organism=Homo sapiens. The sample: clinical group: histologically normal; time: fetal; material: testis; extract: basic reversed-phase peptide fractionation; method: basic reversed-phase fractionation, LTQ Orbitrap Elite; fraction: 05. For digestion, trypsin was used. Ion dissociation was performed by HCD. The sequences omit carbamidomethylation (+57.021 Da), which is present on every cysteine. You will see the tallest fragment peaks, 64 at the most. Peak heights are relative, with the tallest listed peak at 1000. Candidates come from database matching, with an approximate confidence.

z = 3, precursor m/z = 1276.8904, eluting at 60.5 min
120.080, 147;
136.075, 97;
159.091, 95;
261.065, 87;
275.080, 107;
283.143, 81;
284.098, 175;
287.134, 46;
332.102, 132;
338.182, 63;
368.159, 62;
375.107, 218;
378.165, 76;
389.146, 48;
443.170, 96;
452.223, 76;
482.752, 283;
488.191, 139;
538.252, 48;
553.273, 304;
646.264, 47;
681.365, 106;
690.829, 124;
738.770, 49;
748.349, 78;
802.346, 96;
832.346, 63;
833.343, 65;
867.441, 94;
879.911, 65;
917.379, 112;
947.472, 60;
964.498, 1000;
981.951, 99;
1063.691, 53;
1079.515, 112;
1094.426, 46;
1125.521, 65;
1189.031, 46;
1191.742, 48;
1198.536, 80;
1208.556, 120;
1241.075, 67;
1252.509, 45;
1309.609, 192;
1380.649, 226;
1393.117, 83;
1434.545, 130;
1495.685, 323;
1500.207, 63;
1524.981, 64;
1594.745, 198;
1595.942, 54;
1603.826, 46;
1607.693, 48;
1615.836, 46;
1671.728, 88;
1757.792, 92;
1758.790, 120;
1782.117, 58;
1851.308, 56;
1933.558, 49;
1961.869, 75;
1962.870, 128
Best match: [+43.0058]-GCNIKGEDESWDFGTGAGFYVDATEDPWKTNYR 0.99
Modifications: carbamylation on the N-terminus
Elemental formula: C168H234N44O58S
Share of listed intensity explained: 73%
Observed mass: 3827.649 Da
Order not shown by the fragments: G1-C2, K5-E7, E9-D12, F13-A17, G18-F19, Y32-R33
Fragment ions: [(338.18, "y2"), (452.22, "y3"), (553.27, "y4"), (681.37, "y5"), (867.44, "y6"), (964.50, "y7"), (482.75, "y7^2"), (1079.52, "y8"), (1208.56, "y9"), (1309.61, "y10"), (1380.65, "y11"), (690.83, "y11^2"), (1495.69, "y12"), (748.35, "y12^2"), (1594.75, "y13"), (1757.79, "y14"), (1961.87, "y16"), (261.07, "b2"), (375.11, "b3"), (488.19, "b4"), (802.35, "b7"), (917.38, "b8"), (1434.55, "b12"), (947.47, "y7-NH3"), (1189.03, "y21-H2O^2"), (275.08, "internal CN"), (287.13, "internal GTGA"), (368.16, "internal GFY"), (378.17, "internal YVD"), (389.15, "internal SWD"), (120.08, "F immonium"), (136.08, "Y immonium"), (159.09, "W immonium"), (1758.79, "y14 isotope"), (1962.87, "y16 isotope")]